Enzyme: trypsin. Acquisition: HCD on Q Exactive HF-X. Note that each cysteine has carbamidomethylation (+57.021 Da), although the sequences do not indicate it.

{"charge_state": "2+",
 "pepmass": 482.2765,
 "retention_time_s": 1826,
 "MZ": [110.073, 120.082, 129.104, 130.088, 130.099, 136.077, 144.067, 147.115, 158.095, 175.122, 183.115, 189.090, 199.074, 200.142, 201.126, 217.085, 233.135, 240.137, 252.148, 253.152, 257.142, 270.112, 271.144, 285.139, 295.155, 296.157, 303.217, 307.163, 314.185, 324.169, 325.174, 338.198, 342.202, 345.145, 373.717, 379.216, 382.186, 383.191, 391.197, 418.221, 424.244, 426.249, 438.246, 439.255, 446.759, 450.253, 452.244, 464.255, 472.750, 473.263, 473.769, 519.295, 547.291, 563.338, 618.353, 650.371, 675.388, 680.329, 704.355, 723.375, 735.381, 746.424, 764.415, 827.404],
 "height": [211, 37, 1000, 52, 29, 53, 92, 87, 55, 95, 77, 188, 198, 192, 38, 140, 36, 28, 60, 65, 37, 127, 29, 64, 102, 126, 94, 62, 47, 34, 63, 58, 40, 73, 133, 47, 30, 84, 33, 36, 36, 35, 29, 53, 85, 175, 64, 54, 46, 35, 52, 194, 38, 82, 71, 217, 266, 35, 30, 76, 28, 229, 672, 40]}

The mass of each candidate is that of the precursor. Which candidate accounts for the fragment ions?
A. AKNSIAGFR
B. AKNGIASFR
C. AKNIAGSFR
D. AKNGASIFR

Option A, AKNSIAGFR.

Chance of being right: 90%
Matched peaks:
F immonium	120.082
y1-NH3	158.095
y1	175.122
b2-NH3	183.115
b2	200.142
b3	314.185
y3	379.216
y8-NH3++	438.246
y8++	446.759
y4	450.253
p-NH3++	473.769
y5	563.338
y6	650.371
y7	764.415